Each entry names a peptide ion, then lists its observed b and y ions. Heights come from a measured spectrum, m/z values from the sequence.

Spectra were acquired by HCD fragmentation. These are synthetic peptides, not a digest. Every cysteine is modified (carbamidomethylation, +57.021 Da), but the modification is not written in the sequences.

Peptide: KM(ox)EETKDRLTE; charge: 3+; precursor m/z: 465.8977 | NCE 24
148.060(229) [y1] 249.108(61) [y2] 381.211(56) [y6²⁺] 431.735(999) [y7²⁺] 439.700(55) [b7²⁺] 496.256(29) [y8²⁺]
518.293(60) [y4] 534.223(201) [b4] 560.778(91) [y9²⁺] 574.292(60) [b9²⁺] 624.816(149) [b10²⁺] 633.320(322) [y5]
634.295(566) [y10²⁺] 761.415(29) [y6]

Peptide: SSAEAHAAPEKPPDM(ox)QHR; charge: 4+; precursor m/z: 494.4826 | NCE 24
175.071(163) [b2] 175.119(13) [y1] 327.646(13) [b7²⁺] 363.164(19) [b8²⁺] 417.536(57) [y10³⁺] 448.706(90) [y7²⁺]
510.581(41) [y13³⁺] 512.753(11) [y8²⁺] 534.260(56) [y14³⁺] 577.274(133) [y15³⁺] 577.275(133) [y9²⁺] 587.272(14) [y4]
600.953(999) [y16³⁺] 625.801(141) [y10²⁺] 629.964(295) [y17³⁺] 661.320(44) [y11²⁺] 696.838(45) [y12²⁺] 765.368(10) [y13²⁺]
896.404(20) [y7]

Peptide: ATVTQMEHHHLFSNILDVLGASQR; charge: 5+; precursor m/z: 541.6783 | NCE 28
173.092(47) [b2] 175.119(46) [y1] 259.638(21) [y5²⁺] 272.160(12) [b3] 303.178(16) [y2] 316.180(100) [y6²⁺]
390.210(140) [y3] 461.247(100) [y4] 518.268(999) [y5] 545.256(37) [b14³⁺] 643.309(16) [b11²⁺] 658.988(43) [b17³⁺]
730.421(20) [y7] 760.359(19) [b13²⁺] 817.381(402) [b14²⁺] 845.448(51) [y8] 873.923(318) [b15²⁺] 930.465(20) [b16²⁺]
987.978(338) [b17²⁺] 1037.512(26) [b18²⁺]

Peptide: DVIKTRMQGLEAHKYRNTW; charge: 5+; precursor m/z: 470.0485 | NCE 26
205.097(687) [y1] 215.103(390) [b2] 343.855(249) [b9³⁺] 359.186(417) [y8³⁺] 502.757(577) [y7²⁺] 515.279(875) [b9²⁺]
538.275(850) [y8²⁺] 571.821(330) [b10²⁺] 602.797(999) [y9²⁺] 630.985(838) [y15³⁺] 636.342(449) [b11²⁺] 673.683(507) [y16³⁺]

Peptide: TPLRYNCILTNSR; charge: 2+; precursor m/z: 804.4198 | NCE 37
175.119(603) [y1] 199.108(210) [b2] 262.151(144) [y2] 312.192(47) [b3] 376.194(128) [y3] 453.219(236) [b7²⁺]
468.293(131) [b4] 477.242(282) [y4] 590.326(309) [y5] 648.828(157) [y10²⁺] 703.410(207) [y6] 705.370(57) [y11²⁺]
745.399(291) [b6] 753.896(275) [y12²⁺] 863.440(332) [y7] 905.430(215) [b7] 977.483(533) [y8] 1018.514(206) [b8]
1131.598(200) [b9] 1140.547(999) [y9] 1232.646(81) [b10] 1433.721(58) [b12]

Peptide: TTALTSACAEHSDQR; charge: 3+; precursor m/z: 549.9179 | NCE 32
203.103(293) [b2] 274.140(144) [b3] 303.178(999) [y2] 321.651(41) [y5²⁺] 386.173(11) [y6²⁺] 387.224(36) [b4]
418.204(42) [y3] 421.691(33) [y7²⁺] 501.707(196) [y8²⁺] 505.237(186) [y4] 537.225(287) [y9²⁺] 580.741(481) [y10²⁺]
631.265(915) [y11²⁺] 642.295(318) [y5] 687.807(373) [y12²⁺] 723.326(460) [y13²⁺] 771.338(200) [y6] 773.849(37) [y14²⁺]
842.375(264) [y7] 1002.406(296) [y8] 1073.443(150) [y9] 1160.475(173) [y10] 1261.523(116) [y11]

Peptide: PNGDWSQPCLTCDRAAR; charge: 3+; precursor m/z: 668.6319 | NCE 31
175.119(75) [y1] 212.103(248) [b2] 237.151(59) [y4²⁺] 269.124(83) [b3] 317.193(13) [y3] 384.151(195) [b4]
473.294(100) [y4] 481.745(11) [y8²⁺] 561.761(35) [y9²⁺] 570.231(38) [b5] 610.287(886) [y10²⁺] 674.316(196) [y11²⁺]
717.832(706) [y12²⁺] 785.321(33) [b7] 810.872(832) [y13²⁺] 868.386(197) [y14²⁺] 896.896(999) [y15²⁺] 953.918(952) [y16²⁺]
1219.567(17) [y10]

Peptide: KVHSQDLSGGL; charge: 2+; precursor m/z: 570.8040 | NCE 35
132.102(999) [y1] 189.123(899) [y2] 228.171(201) [b2] 246.145(266) [y3] 333.177(243) [y4] 348.177(306) [b6²⁺]
365.230(388) [b3] 404.719(165) [b7²⁺] 448.235(195) [b8²⁺] 452.262(66) [b4] 476.746(217) [b9²⁺] 505.257(200) [b10²⁺]
561.288(46) [y6] 580.320(63) [b5] 695.347(431) [b6] 808.431(325) [b7] 895.463(255) [b8] 913.437(64) [y9]
952.485(192) [b9] 1009.506(337) [b10]

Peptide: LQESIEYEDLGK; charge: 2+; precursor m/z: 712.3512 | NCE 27
147.113(24) [y1] 204.134(128) [y2] 242.150(999) [b2] 317.218(133) [y3] 371.193(232) [b3] 432.245(129) [y4]
458.225(80) [b4] 483.743(6) [y8²⁺] 527.259(8) [y9²⁺] 561.288(114) [y5] 571.309(21) [b5] 591.780(2) [y10²⁺]
655.809(62) [y11²⁺] 700.351(14) [b6] 724.351(240) [y6] 853.394(357) [y7] 863.415(5) [b7] 966.478(147) [y8]
992.457(3) [b8] 1053.510(352) [y9] 1107.484(10) [b9] 1182.552(797) [y10] 1220.568(2) [b10] 1277.590(2) [b11]
1310.611(17) [y11]